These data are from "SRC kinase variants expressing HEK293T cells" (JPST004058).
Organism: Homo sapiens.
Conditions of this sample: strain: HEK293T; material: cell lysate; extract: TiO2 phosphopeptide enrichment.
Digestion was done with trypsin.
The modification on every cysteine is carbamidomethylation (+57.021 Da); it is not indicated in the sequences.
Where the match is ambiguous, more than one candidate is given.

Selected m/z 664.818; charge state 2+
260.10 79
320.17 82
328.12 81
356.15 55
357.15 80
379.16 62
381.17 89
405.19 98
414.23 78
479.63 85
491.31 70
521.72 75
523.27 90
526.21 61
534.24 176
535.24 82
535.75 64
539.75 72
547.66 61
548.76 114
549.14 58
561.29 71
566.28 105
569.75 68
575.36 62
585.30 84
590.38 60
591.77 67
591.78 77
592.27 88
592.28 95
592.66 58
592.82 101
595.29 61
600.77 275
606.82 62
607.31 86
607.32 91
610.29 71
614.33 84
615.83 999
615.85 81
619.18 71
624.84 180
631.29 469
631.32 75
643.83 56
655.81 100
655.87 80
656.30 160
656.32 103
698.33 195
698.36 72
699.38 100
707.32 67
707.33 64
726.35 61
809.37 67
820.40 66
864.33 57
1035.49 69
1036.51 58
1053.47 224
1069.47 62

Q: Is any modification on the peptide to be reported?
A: Yes. Mods: phosphorylation on S3.

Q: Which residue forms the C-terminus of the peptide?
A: Lysine [K].

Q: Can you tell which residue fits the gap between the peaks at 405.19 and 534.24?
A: Gap of 129.05 observed, consistent with residue mass 129.04 for glutamate (E).

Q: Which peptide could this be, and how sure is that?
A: KRS[Phospho]FVPEEEK [99%]

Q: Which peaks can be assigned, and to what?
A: precursor-H3PO4(2+) (615.83) | y5 (631.29) | y9(2+) (600.77) | b8 (1053.47) | b5 (698.33) | y4 (534.24) | precursor-NH3(2+) (656.30) | precursor-H2O(2+) (655.81) | y3 (405.19) | b9(2+)+i (592.28) | b9(2+) (591.77)

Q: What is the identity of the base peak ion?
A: That peak, m/z 615.83, is precursor-H3PO4(2+): the whole peptide after loss of phosphoric acid.

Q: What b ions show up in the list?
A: b5, b8 and b9.